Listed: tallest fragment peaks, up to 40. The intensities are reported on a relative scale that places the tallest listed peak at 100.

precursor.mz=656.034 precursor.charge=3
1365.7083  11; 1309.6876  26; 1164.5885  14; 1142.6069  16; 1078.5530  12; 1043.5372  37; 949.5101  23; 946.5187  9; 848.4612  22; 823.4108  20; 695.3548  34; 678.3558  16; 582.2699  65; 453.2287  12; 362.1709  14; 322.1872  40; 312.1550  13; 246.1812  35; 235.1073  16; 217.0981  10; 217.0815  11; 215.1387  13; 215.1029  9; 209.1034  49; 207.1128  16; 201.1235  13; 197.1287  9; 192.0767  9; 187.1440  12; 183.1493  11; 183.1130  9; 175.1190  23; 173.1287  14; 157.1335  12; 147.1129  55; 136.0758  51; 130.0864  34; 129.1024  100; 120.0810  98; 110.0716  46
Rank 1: KVDTIVDTVQEHLIEVK
Assignment confidence: 0.60
Fragment assignments: 129.1024 = y1-H2O | 147.1129 = y1 | 110.0716 = Imm-H | 246.1812 = y2 | 130.0864 = y1-NH3 | 1365.7083 = b12

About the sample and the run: Species in the dataset: Spodoptera frugiperda and Trichoplusia ni. Protein cleavage by trypsin. Fragments with a clear isotope pattern were recalculated as singly charged ions.